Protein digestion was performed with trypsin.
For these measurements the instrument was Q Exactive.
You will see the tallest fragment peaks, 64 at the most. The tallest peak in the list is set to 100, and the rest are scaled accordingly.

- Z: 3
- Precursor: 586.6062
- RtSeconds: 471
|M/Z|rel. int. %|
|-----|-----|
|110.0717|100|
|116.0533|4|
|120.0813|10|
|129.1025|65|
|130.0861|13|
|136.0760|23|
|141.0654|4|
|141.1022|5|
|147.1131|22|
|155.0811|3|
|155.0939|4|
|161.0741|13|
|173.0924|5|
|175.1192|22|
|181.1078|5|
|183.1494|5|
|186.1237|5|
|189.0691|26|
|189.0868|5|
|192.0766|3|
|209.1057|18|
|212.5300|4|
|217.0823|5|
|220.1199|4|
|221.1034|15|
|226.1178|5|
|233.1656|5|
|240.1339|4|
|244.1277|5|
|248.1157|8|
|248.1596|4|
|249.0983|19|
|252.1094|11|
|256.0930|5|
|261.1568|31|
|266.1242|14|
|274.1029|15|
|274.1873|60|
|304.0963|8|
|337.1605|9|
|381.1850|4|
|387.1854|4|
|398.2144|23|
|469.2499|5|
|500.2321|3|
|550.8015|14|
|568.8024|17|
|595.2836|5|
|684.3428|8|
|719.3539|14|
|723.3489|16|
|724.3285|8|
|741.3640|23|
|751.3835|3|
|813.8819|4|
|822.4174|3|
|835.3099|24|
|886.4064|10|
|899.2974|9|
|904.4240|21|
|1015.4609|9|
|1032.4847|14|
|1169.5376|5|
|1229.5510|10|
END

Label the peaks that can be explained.
y1 at 147.1131, y2 at 261.1568, y3 at 398.2144, y4 at 469.2499, y7 at 684.3428, y8 at 741.3640, y9 at 904.4240, y10 at 1032.4847, y11 at 1169.5376, y16^2 at 813.8819, b2 at 189.0691, b3 at 304.0963, y1-H2O at 129.1025, y1-NH3 at 130.0861, y2-NH3 at 244.1277, y3-NH3 at 381.1850, y8-H2O at 723.3489, y8-NH3 at 724.3285, y9-H2O at 886.4064, y10-NH3 at 1015.4609, y14-NH3^2 at 719.3539, a2 at 161.0741, internal-DT-CO at 189.0868, internal-DT at 217.0823, internal-HN at 252.1094, internal-GDT-H2O at 256.0930, internal-HQ at 266.1242, internal-GDT at 274.1029, internal-AHQ at 337.1605, internal-GDTL at 387.1854, Imm-H at 110.0717, Imm-Y at 136.0760

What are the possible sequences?
MGDTLAHQYGGSAAHNK, confident

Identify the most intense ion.
The peak at m/z 110.0717 is assigned to Imm-H, which represents the immonium ion of histidine.

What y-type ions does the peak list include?
y1, y2, y3, y4, y7, y8, y9, y10, y11 and y16.

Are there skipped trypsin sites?
None.